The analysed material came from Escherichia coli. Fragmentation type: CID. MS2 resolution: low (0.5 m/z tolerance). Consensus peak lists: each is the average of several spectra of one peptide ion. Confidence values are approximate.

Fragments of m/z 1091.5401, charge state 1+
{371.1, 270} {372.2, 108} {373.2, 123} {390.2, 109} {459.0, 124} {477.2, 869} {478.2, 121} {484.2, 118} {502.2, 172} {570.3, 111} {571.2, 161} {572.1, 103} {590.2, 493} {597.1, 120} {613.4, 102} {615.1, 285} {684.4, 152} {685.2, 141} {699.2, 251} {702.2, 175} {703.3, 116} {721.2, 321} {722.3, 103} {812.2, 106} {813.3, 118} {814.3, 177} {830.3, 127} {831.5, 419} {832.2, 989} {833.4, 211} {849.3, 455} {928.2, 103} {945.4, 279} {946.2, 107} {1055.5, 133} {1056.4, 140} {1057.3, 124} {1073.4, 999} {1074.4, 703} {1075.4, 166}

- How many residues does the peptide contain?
  The peptide has 9 residues.

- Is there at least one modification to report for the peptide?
  No modifications to list.

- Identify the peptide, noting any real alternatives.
  IEQMLSQDK 0.99

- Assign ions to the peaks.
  [(371.1, "b3"), (390.2, "y3"), (477.2, "y4"), (478.2, "y4 isotope"), (484.2, "b4-H2O"), (502.2, "b4"), (590.2, "y5"), (597.1, "b5-H2O"), (615.1, "b5"), (702.2, "b6"), (721.2, "y6"), (722.3, "y6 isotope"), (812.2, "b7-H2O"), (830.3, "b7"), (832.2, "y7-NH3"), (849.3, "y7"), (945.4, "b8"), (1073.4, "p-H2O")]

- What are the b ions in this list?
  b3, b4, b5, b6, b7 and b8.